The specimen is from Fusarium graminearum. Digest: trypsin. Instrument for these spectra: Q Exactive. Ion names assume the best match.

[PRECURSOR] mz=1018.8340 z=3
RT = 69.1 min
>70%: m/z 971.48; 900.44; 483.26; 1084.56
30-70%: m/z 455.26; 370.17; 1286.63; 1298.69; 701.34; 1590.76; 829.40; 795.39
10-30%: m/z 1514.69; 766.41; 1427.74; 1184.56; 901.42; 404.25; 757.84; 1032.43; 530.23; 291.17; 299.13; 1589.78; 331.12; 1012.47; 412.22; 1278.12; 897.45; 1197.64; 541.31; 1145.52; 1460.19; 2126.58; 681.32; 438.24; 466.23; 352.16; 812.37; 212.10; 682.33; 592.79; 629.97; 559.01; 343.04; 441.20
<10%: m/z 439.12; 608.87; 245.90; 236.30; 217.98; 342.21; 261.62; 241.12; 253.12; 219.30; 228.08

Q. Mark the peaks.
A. 291.17 is y3 +GSK; 404.25 is y4 +L; 541.31 is y5 +H; 701.34 is y6 +C[+57.0215]; 829.40 is y7 +Q; 900.44 is y8 +A; 971.48 is y9 +A; 1084.56 is y10 +L; 1197.64 is y11 +L; 1298.69 is y12 +T; 1427.74 is y13 +E; 1286.63 is y24^2+; 370.17 is b4; 483.26 is b5 +L; 766.41 is b8 +PSV; 897.45 is b9 +M; 1012.47 is b10 +N[+0.9840]; 1184.56 is b12 +AT; 1514.69 is b15 +SQD; 812.37 is y7-NH3; 1278.12 is y24-NH3^2+; 352.16 is b4-H2O; 466.23 is b5-NH3; 455.26 is a5; 299.13 is int PSN; 331.12 is int SQD; 412.22 is int PSNL; 530.23 is int PSVMN[+0.9840]

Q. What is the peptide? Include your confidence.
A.
  APSNLPSVMN[+0.9840]ATSQDIETLLAAQC[+57.0215]HLGSK, probability 95%